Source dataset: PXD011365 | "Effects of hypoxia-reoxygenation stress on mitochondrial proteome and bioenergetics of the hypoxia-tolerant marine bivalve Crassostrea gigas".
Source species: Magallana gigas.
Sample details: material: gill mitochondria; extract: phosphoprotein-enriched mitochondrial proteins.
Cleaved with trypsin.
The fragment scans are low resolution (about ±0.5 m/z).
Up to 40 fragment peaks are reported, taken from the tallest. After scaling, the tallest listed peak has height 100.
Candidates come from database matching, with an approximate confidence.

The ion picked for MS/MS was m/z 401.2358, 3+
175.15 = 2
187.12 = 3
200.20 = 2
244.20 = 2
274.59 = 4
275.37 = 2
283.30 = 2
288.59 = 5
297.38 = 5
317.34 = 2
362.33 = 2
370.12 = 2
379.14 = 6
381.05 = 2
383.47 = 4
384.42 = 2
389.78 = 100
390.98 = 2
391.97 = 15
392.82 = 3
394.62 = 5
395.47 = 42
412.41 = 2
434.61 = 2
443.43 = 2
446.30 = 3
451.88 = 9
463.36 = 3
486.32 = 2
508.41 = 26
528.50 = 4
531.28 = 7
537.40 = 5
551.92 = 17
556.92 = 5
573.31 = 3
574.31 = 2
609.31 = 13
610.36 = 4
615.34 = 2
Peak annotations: 317.34 [y(3)+ +GLK], 446.30 [y(4)+ +E], 609.31 [y(5)+ +Y], 537.40 [y(9)++], 297.38 [b(5)++], 395.47 [precursor-H2O+++], 610.36 [y(5)+ M+1]
Match: KLHTLYEGLK
Assignment confidence: 0.99
Next best: none found
Molecular formula: C56H92N14O15
Calculated mass: 1200.6867 Da
Explained intensity: 23%
Backbone bonds with an ion: 4 of 9
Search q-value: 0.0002
Order not fixed by the main ion series: L2-L5, G8-K10